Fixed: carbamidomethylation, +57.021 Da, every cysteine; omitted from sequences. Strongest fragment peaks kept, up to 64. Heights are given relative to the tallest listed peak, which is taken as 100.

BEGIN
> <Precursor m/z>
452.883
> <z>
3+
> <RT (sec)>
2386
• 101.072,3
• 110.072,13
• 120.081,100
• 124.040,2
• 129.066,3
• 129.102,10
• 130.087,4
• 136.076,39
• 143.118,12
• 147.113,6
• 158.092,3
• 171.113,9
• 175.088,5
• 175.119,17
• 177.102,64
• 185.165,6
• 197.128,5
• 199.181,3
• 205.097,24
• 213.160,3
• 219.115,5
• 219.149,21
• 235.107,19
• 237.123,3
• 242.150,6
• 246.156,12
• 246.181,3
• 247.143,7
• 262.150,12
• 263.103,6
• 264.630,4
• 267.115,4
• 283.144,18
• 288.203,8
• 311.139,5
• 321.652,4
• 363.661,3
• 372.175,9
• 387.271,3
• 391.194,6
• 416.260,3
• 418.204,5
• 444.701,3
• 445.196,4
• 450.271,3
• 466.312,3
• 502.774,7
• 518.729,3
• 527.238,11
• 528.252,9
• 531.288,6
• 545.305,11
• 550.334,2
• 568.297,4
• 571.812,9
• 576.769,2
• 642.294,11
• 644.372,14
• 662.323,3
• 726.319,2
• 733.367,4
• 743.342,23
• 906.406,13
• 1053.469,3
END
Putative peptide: GFVFYTNHESR
Estimated confidence: almost certain
Mods: none
Elemental formula: C62H85N17O18
Monoisotopic mass: 1355.6258 Da
Matched intensity: 67%
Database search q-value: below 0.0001
Measured neutral mass: 1355.627 Da
Order taken from the database: G1-F2
Fragment assignments: 110.072 = immonium H, 120.081 = immonium F, 136.076 = immonium Y, 158.092 = y1-NH3, 175.119 = y1, 177.102 = a2, 205.097 = b2, 219.149 = FV-CO internal, 247.143 = FV internal, 262.150 = y2, 264.630 = y4^2, 283.144 = FY-CO internal, 311.139 = FY internal, 321.652 = y5^2, 363.661 = y6-NH3^2, 372.175 = y6^2, 391.194 = y3, 444.701 = y7-H2O^2, 445.196 = y7-NH3^2, 518.729 = y8-NH3^2, 527.238 = y8^2, 528.252 = y4, 576.769 = y9^2, 642.294 = y5, 726.319 = y6-NH3, 743.342 = y6, 906.406 = y7, 1053.469 = y8

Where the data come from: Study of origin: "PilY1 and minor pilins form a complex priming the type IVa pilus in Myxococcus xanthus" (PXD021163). Sample: Myxococcus xanthus DK 1622. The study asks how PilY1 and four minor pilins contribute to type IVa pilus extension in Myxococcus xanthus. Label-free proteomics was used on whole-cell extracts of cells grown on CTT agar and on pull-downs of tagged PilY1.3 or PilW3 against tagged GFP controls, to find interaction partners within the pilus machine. Recorded for this sample: strain: DK1622 derivative. Proteolysis: trypsin. Source instrument: Q Exactive.